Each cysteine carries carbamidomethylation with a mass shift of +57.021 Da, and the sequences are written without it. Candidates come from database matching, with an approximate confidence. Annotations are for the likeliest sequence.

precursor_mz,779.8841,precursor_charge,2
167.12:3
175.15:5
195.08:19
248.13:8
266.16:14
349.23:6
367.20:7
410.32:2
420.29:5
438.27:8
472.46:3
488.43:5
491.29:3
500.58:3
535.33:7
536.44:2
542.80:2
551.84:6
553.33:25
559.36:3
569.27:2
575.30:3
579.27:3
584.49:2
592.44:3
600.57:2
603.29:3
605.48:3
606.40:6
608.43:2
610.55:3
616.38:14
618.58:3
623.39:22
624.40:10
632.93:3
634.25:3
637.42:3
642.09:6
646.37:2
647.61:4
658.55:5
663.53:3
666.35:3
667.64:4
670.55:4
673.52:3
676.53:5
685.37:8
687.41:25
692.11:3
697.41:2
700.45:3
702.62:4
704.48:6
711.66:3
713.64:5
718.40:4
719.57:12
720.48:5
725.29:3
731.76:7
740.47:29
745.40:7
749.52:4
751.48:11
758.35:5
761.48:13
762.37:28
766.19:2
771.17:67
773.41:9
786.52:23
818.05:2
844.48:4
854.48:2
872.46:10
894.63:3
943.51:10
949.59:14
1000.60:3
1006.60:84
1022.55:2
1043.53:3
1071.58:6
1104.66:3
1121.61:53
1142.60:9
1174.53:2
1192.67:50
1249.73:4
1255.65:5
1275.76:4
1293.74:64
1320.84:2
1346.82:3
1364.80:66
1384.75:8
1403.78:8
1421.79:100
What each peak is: y1 +R at 175.15, y4 +AIE at 488.43, y5 +A at 559.36, y6 +G at 616.38, y7 +A at 687.41, y8 +V at 786.52, y9 +Y at 949.59, y10 +G at 1006.60, y11 +D at 1121.61, y12 +A at 1192.67, y13 +T at 1293.74, y14 +A at 1364.80, y15 +G at 1421.79, b2 +HG at 195.08, b3 +A at 266.16, b4 +T at 367.20, b5 +A at 438.27, b6 +D at 553.33, b8 +GY at 773.41, b9 +V at 872.46, b10 +A at 943.51, b11 +G at 1000.60, b12 +A at 1071.58, b13 +A at 1142.60, b14 +I at 1255.65, b15 +E at 1384.75, y11-NH3 at 1104.66, y13-H2O at 1275.76, y14-H2O at 1346.82, y15-H2O at 1403.78, b3-H2O at 248.13, b4-H2O at 349.23, b5-H2O at 420.29, b6-H2O at 535.33, b9-H2O at 854.48, a2 at 167.12, a5 at 410.32, a8 at 745.40, a9 at 844.48, a12 at 1043.53, p-H2O 2+ at 771.17, b6-H2O isotope at 536.44
Leading candidate: HGATADGYVAGAAIER
Match probability: 0.99
Monoisotopic mass: 1557.7536 Da
Explained intensity: 72%
Bond coverage: 15 of 15
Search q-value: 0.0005
Precursor neutral mass: 1557.754 Da
Order taken from the database: none

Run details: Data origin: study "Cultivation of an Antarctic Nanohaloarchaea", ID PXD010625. Enzymatic digestion was performed using trypsin. Analysis was carried out on Orbitrap Fusion Lumos. Fragment masses are of low resolution, good to about 0.5 m/z.